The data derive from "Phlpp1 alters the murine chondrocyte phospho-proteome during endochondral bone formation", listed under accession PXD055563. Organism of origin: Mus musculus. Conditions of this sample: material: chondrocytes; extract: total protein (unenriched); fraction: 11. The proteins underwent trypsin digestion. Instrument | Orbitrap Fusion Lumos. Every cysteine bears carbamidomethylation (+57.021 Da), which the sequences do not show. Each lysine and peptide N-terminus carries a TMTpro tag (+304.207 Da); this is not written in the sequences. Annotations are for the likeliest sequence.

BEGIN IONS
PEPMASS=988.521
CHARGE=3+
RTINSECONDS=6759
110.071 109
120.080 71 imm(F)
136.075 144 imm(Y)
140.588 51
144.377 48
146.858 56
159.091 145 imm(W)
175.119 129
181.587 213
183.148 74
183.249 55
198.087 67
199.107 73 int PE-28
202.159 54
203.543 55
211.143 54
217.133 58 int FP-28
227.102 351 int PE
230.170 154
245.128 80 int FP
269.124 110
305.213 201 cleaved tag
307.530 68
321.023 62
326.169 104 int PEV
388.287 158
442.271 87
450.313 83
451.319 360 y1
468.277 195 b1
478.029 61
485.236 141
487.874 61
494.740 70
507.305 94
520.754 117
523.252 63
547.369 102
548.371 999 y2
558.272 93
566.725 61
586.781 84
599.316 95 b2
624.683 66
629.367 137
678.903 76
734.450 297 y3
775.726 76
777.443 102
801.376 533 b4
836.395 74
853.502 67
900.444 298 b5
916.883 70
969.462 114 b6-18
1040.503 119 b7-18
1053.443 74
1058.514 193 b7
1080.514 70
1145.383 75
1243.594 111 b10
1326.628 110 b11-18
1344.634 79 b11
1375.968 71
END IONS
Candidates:
  YMSDVSAGGATVFPEVGASVWPK | strong
Modifications: only the fixed ones
Formula: C123[13C]14H209N27[15N]4O39S
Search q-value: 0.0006
Specificity: one end was not made by the enzyme